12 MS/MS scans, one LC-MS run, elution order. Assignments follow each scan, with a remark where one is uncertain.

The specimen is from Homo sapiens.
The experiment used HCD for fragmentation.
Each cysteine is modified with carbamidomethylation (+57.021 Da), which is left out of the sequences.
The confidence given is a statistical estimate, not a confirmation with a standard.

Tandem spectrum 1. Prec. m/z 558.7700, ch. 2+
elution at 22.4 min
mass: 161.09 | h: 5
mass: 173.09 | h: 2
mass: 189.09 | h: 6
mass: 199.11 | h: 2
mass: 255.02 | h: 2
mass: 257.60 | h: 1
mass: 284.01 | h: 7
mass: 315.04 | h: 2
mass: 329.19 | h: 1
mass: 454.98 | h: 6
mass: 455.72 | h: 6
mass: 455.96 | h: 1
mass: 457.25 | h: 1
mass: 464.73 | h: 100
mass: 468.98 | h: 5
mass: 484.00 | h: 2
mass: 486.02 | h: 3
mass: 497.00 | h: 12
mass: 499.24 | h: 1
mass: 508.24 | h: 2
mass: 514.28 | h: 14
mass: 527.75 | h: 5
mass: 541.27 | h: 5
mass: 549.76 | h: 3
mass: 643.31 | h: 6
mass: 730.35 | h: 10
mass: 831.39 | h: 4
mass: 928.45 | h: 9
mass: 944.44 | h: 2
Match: TSPTSGEGARPG 0.90
Theoretical neutral mass: 1115.5207 Da
Error: +4.2 ppm
Protein: C-Jun-amino-terminal kinase-interacting protein 3 (MAPK8IP3, Q9UPT6)
Position in protein: 1190-1201
Species: Homo sapiens
Fragment annotation:
y2 173.09
y3 329.19
y5 457.25
y7 643.31
y8 730.35
y9 831.39
y10 928.45
y10^2+ 464.73
y11^2+ 508.24
b2 189.09
b10 944.44
y10-18^2+ 455.72
y11-18^2+ 499.24
a2 161.09
parent-18^2+ 549.76
int PT 199.11

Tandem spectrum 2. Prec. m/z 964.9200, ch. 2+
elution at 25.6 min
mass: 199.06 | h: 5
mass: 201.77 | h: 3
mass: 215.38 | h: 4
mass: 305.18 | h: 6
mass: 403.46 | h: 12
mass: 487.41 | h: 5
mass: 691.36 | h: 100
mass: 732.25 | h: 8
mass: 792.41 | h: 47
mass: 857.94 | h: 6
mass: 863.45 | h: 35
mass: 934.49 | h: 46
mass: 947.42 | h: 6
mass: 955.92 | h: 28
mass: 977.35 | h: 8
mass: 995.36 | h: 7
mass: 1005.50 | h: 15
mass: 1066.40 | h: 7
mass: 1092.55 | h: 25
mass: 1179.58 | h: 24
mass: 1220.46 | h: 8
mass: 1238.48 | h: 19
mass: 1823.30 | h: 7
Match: EMSESGQ[Deamidated]SSAAATPSTTGTK 0.90
Theoretical neutral mass: 1927.8317 Da
Error: -3.2 ppm
Protein: C-Jun-amino-terminal kinase-interacting protein 3 (MAPK8IP3, Q9UPT6)
Position in protein: 253-272
Species: Homo sapiens
Fragment annotation:
y3 305.18
y7 691.36
y8 792.41
y9 863.45
y10 934.49
y12 1092.55
y13 1179.58
b10 995.36
b11 1066.40
b13 1238.48
b7-18 732.25
b10-18 977.35
b13-18 1220.46
parent-18^2+ 955.92

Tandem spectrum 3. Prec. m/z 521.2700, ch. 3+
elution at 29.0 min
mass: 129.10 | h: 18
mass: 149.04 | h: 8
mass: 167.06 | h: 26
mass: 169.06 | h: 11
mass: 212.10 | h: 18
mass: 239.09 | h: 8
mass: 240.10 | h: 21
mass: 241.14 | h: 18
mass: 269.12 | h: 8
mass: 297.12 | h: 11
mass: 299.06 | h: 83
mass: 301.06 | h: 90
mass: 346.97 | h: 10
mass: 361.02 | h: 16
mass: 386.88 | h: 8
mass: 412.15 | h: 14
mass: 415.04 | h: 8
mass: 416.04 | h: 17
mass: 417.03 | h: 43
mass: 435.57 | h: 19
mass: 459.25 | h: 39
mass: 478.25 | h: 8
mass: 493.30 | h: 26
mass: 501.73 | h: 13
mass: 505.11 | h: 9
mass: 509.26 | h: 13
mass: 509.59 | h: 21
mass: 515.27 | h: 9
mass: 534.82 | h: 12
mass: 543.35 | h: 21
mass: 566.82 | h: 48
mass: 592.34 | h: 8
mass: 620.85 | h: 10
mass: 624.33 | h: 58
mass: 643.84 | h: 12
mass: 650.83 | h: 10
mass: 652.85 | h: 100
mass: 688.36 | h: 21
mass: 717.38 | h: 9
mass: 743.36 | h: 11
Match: EGAGDM[Oxidation]SQVKPVLSK 0.90
Theoretical neutral mass: 1560.7818 Da
Error: +4.1 ppm
Protein: C-Jun-amino-terminal kinase-interacting protein 3 (MAPK8IP3, Q9UPT6)
Position in protein: 1306-1320
Species: Homo sapiens
Fragment annotation:
y5 543.35
y9^2+ 493.30
y10^2+ 566.82
y11^2+ 624.33
y12^2+ 652.85
y12^3+ 435.57
y13^2+ 688.36
y13^3+ 459.25
y14^3+ 478.25
y1-18 129.10
y10-64^2+ 534.82
y11-64^2+ 592.34
y12-64^2+ 620.85
y12-18^2+ 643.84
b2-18 169.06
b3-18 240.10
b4-18 297.12
b5-18 412.15
parent-18^3+ 515.27

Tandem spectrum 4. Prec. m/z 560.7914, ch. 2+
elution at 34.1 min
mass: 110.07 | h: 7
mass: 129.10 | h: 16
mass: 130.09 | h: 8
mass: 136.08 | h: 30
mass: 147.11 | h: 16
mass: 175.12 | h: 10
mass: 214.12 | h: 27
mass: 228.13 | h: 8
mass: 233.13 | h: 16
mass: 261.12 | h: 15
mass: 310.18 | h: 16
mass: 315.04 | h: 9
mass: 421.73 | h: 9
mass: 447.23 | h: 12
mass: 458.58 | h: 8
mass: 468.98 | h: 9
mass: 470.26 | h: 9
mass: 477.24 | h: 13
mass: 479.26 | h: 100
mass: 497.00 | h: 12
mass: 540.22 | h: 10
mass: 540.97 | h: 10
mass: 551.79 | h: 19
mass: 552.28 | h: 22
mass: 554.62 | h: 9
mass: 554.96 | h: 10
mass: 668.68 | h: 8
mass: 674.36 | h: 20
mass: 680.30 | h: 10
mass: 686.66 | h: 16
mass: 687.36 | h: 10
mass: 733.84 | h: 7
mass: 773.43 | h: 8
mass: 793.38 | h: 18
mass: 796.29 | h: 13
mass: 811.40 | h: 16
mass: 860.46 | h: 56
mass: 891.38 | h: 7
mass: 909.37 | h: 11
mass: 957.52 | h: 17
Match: YPSVNIHYK 0.99
Theoretical neutral mass: 1119.5713 Da
Error: -2.7 ppm
Protein: C-Jun-amino-terminal kinase-interacting protein 3 (MAPK8IP3, Q9UPT6)
Position in protein: 593-601
Species: Homo sapiens
Fragment annotation:
y1 147.11
y2 310.18
y3 447.23
y6 773.43
y7 860.46
y8 957.52
y8^2+ 479.26
b2 261.12
b6 674.36
y1-18 129.10
y1-17 130.09
y7-18^2+ 421.73
y8-18^2+ 470.26
a2 233.13
parent-18^2+ 551.79
parent-17^2+ 552.28
int VN 214.12
int NI 228.13
imm(H) 110.07
imm(Y) 136.08

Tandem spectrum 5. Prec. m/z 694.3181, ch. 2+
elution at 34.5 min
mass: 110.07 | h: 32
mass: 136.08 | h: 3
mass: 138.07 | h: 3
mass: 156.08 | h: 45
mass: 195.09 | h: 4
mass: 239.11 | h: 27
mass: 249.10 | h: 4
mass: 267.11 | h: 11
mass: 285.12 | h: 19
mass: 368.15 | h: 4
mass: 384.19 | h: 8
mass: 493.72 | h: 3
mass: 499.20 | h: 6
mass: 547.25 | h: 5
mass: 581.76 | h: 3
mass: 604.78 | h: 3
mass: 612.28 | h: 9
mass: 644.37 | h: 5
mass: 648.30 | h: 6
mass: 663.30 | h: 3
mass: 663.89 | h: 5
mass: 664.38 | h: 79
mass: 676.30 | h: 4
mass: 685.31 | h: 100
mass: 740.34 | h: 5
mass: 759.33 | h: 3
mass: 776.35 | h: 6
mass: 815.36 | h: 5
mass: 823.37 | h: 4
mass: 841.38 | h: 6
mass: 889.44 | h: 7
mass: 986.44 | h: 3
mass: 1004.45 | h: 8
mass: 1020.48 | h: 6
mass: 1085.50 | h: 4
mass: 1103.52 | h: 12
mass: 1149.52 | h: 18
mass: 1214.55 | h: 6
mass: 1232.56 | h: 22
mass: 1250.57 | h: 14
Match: HTEMIQTYVEH 0.99
Theoretical neutral mass: 1386.6238 Da
Error: -1.6 ppm
Protein: C-Jun-amino-terminal kinase-interacting protein 3 (MAPK8IP3, Q9UPT6)
Position in protein: 168-178
Species: Homo sapiens
Fragment annotation:
y1 156.08
y2 285.12
y3 384.19
y4 547.25
y5 648.30
y6 776.35
y7 889.44
y8 1020.48
y9 1149.52
y10 1250.57
b2 239.11
b3 368.15
b4 499.20
b5 612.28
b6 740.34
b7 841.38
b8 1004.45
b9 1103.52
b10 1232.56
y1-18 138.07
y2-18 267.11
y6-17 759.33
b7-18 823.37
b8-18 986.44
b8-18^2+ 493.72
b9-18 1085.50
b10-18 1214.55
parent-18^2+ 685.31
imm(H) 110.07
imm(Y) 136.08

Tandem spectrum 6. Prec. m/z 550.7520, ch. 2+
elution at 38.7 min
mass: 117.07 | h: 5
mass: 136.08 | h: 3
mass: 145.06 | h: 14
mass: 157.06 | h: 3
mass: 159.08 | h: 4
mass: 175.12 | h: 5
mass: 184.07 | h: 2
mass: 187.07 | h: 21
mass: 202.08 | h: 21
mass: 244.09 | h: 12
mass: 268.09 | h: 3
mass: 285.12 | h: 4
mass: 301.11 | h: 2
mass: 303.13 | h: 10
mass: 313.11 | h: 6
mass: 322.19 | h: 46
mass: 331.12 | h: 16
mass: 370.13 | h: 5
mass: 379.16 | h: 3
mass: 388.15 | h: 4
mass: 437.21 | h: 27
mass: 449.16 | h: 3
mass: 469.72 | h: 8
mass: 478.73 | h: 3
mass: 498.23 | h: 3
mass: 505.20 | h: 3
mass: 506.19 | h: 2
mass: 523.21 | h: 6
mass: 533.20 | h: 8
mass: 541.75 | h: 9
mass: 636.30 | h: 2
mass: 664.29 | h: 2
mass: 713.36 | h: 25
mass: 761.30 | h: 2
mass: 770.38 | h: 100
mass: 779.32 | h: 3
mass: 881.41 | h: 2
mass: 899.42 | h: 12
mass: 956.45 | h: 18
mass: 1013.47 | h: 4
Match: SGGEGYIDFR 0.99
Theoretical neutral mass: 1099.4934 Da
Error: -3.6 ppm
Fragment annotation:
y1 175.12
y2 322.19
y3 437.21
y5 713.36
y6 770.38
y7 899.42
y8 956.45
y8^2+ 478.73
y9 1013.47
b2 145.06
b3 202.08
b4 331.12
b5 388.15
b7 664.29
b8 779.32
y7-18 881.41
y8-18^2+ 469.72
y9-18^2+ 498.23
b3-18 184.07
b4-18 313.11
b5-18 370.13
b6-18 533.20
b8-18 761.30
a2 117.07
a4 303.13
a7 636.30
parent-18^2+ 541.75
int GE-28 159.08
int GE 187.07
int GGE 244.09
int GGEG 301.11
imm(Y) 136.08

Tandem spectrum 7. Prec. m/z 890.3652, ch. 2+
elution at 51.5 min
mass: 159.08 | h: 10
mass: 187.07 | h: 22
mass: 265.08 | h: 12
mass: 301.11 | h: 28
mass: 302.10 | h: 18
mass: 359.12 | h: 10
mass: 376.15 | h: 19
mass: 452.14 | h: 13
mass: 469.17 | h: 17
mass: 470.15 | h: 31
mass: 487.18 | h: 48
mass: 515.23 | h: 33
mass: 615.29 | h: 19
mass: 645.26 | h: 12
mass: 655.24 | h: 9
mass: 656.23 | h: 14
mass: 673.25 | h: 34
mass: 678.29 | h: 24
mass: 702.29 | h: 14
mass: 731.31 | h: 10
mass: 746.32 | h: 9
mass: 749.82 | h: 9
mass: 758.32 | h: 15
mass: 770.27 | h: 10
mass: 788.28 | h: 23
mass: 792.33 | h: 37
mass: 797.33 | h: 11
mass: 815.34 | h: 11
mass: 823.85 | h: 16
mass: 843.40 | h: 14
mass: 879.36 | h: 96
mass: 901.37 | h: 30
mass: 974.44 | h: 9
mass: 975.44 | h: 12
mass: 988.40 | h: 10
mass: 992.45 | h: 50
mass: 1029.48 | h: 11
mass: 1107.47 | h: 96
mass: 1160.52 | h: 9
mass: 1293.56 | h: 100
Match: GEDGQWDLSNYHLMD 0.99
Theoretical neutral mass: 1778.7206 Da
Error: -2.7 ppm
Protein: C-Jun-amino-terminal kinase-interacting protein 3 (MAPK8IP3, Q9UPT6)
Position in protein: 1027-1041
Species: Homo sapiens
Fragment annotation:
y2 265.08
y4 515.23
y5 678.29
y6 792.33
y7 879.36
y8 992.45
y9 1107.47
y10 1293.56
y13^2+ 797.33
b2 187.07
b3 302.10
b4 359.12
b5 487.18
b6 673.25
b7 788.28
b8 901.37
b9 988.40
b13^2+ 758.32
b14^2+ 823.85
y8-18 974.44
y12-17^2+ 731.31
b5-18 469.17
b5-17 470.15
b6-18 655.24
b6-17 656.23
b7-18 770.27
b13-17^2+ 749.82
b14-17^2+ 815.34
a2 159.08
a6 645.26
int DGQ 301.11

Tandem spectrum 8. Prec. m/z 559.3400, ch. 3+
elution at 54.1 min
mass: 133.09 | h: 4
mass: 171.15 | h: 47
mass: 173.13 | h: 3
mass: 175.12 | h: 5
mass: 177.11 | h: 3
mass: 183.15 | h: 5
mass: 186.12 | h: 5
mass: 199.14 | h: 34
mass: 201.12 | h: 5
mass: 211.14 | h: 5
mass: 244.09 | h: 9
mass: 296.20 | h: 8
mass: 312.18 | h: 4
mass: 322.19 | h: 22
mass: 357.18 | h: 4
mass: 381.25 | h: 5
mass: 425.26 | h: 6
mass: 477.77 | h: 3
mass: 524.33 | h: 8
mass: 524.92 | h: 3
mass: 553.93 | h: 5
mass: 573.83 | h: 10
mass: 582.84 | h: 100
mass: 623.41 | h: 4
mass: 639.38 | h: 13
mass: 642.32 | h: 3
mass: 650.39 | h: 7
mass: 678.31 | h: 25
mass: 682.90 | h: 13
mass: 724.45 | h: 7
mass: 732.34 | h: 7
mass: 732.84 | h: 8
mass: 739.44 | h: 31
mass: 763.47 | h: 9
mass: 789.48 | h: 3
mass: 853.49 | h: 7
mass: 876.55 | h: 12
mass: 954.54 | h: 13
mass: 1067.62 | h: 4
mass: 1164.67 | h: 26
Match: VVISIPLTETVVLHR 0.99
Theoretical neutral mass: 1675.0032 Da
Error: -3.0 ppm
Protein: C-Jun-amino-terminal kinase-interacting protein 3 (MAPK8IP3, Q9UPT6)
Position in protein: 1165-1179
Species: Homo sapiens
Fragment annotation:
y1 175.12
y2 312.18
y3 425.26
y4 524.33
y6 724.45
y7 853.49
y8 954.54
y8^2+ 477.77
y9 1067.62
y10 1164.67
y10^2+ 582.84
y11^2+ 639.38
y12^2+ 682.90
y13^2+ 739.44
b2 199.14
y10-18^2+ 573.83
b4-18 381.25
a2 171.15
int IS-28 173.13
int IP-28 183.15
int IS 201.12
int IP 211.14

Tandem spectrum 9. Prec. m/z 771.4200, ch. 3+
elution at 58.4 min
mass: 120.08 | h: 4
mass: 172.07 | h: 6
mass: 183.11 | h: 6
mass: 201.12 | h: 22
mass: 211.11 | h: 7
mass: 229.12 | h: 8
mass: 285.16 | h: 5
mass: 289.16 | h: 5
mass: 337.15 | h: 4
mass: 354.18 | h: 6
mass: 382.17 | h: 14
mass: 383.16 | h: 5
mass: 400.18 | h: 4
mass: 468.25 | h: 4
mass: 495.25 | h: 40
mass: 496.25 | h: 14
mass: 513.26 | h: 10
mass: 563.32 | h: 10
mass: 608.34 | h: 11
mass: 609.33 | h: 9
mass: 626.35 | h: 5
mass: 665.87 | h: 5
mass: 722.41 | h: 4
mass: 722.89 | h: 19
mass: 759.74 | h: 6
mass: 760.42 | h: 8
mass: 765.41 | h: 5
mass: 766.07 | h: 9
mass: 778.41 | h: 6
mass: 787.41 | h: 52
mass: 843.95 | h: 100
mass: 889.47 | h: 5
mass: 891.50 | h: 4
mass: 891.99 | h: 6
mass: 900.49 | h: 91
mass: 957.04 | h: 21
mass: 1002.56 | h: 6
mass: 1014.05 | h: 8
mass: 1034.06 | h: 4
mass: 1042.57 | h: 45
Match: EVGNLLLENSQLLETKNALN[Deamidated]V 0.55; else EVGNLLLENSQLLETKN[Deamidated]ALNV 0.35
Same sequence; the site is what is uncertain.
Protein: C-Jun-amino-terminal kinase-interacting protein 3 (MAPK8IP3, Q9UPT6)
Position in protein: 419-439
Species: Homo sapiens
Fragment annotation under the best match:
y7 760.42
y8 889.47
y9 1002.56
y12^2+ 665.87
y13^2+ 722.89
y14^2+ 787.41
y15^2+ 843.95
y16^2+ 900.49
y17^2+ 957.04
y18^2+ 1014.05
y19^2+ 1042.57
b2 229.12
b4 400.18
b5 513.26
b6 626.35
b16^2+ 891.50
y14-18^2+ 778.41
y16-17^2+ 891.99
y19-17^2+ 1034.06
b2-18 211.11
b4-18 382.17
b4-17 383.16
b5-18 495.25
b6-18 608.34
b6-17 609.33
b7-17 722.41
a2 201.12
parent-18^3+ 765.41
int GN 172.07
int GNL 285.16

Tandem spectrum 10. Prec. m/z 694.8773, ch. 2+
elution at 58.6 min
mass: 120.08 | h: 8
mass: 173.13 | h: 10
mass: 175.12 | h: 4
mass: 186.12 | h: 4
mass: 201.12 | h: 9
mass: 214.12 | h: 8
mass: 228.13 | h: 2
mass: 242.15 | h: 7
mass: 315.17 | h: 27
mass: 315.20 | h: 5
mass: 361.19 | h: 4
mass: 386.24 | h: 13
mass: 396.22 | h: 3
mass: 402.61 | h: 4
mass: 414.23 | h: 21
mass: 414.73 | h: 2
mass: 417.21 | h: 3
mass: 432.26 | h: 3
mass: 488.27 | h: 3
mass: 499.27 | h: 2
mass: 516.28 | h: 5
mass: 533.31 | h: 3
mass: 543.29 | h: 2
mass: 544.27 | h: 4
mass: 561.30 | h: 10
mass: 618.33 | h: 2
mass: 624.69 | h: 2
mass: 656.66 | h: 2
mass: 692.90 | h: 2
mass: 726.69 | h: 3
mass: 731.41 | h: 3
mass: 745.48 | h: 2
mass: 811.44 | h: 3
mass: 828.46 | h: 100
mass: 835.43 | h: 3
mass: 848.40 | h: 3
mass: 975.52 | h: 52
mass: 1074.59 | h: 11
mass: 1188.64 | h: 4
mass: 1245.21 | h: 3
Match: SLNVFPLADGTVR 0.99
Theoretical neutral mass: 1387.7460 Da
Error: -4.3 ppm
Protein: C-Jun-amino-terminal kinase-interacting protein 3 (MAPK8IP3, Q9UPT6)
Position in protein: 207-219
Species: Homo sapiens
Fragment annotation:
y1 175.12
y4 432.26
y7 731.41
y8 828.46
y8^2+ 414.73
y9 975.52
y9^2+ 488.27
y10 1074.59
y11 1188.64
b2 201.12
b3 315.17
b4 414.23
b5 561.30
y8-17 811.44
b4-18 396.22
b5-18 543.29
b5-17 544.27
a2 173.13
a4 386.24
a5 533.31
int NV-28 186.12
int NV 214.12
int LN 228.13
int NVF 361.19
imm(F) 120.08

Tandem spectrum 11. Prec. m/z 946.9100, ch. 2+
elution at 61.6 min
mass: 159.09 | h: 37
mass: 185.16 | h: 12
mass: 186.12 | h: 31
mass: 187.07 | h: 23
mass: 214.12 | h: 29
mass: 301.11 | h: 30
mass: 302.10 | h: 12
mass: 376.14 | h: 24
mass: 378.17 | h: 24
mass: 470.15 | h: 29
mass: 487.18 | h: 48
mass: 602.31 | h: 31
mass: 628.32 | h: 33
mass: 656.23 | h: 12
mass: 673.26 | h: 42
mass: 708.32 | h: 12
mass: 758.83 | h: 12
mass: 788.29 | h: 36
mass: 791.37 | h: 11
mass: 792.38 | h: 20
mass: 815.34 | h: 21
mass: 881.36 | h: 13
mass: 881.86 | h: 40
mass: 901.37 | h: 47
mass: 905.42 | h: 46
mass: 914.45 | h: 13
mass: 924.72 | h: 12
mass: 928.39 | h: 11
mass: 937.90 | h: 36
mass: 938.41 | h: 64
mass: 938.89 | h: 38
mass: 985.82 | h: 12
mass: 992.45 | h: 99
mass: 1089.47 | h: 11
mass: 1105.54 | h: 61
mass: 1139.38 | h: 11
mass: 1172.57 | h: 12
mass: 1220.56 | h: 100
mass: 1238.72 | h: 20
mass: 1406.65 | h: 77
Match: GEDGQWDLSNYHLMDL 0.99
Theoretical neutral mass: 1891.8047 Da
Error: +0.4 ppm
Protein: C-Jun-amino-terminal kinase-interacting protein 3 (MAPK8IP3, Q9UPT6)
Position in protein: 1027-1042
Species: Homo sapiens
Fragment annotation:
y3 378.17
y5 628.32
y6 791.37
y7 905.42
y8 992.45
y9 1105.54
y10 1220.56
y11 1406.65
b2 187.07
b3 302.10
b5 487.18
b6 673.26
b7 788.29
b8 901.37
b15^2+ 881.36
b5-17 470.15
b6-17 656.23
b14-17^2+ 815.34
parent-18^2+ 937.90
parent-17^2+ 938.41
int DGQ 301.11
imm(W) 159.09

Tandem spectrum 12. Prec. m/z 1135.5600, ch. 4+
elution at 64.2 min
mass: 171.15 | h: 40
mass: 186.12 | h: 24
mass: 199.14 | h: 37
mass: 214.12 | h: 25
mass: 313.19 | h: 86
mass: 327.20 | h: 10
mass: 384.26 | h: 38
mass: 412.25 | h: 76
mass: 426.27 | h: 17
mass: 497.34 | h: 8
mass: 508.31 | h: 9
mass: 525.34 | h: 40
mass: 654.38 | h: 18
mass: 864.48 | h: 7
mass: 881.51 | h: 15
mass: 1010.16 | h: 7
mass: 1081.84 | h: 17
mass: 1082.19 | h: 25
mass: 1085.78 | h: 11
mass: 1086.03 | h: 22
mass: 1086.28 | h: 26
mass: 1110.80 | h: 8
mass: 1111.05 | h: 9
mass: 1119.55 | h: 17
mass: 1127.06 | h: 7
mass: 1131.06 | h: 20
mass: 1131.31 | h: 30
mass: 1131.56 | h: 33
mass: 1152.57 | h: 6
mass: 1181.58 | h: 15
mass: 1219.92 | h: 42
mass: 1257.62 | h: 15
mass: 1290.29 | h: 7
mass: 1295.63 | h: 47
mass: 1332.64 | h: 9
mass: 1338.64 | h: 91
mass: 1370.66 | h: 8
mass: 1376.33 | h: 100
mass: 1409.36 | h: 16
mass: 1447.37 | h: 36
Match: VVNVLENLDSVLSENQEHEVELELLREDNEQ[Deamidated]LLTQYER 0.15; else VVNVLENLDSVLSEN[Deamidated]QEHEVELELLREDNEQLLTQYER 0.10; else VVNVLENLDSVLSENQEHEVELELLREDNEQLLTQ[Deamidated]YER 0.10; else VVNVLENLDSVLSENQEHEVELELLREDN[Deamidated]EQLLTQYER 0.10
Same sequence; the site is what is uncertain.
Fragment annotation under the best match:
y24^3+ 1010.16
y36^4+ 1086.03
y37^4+ 1110.80
b2 199.14
b3 313.19
b4 412.25
b5 525.34
b6 654.38
b8 881.51
b5-17 508.31
b8-17 864.48
a2 171.15
a4 384.26
a5 497.34
parent-18^4+ 1131.06
parent-17^4+ 1131.31
int NVL 327.20
int VNVL 426.27
y36^4+ isotope 1086.28
y37^4+ isotope 1111.05
parent-17^4+ isotope 1131.56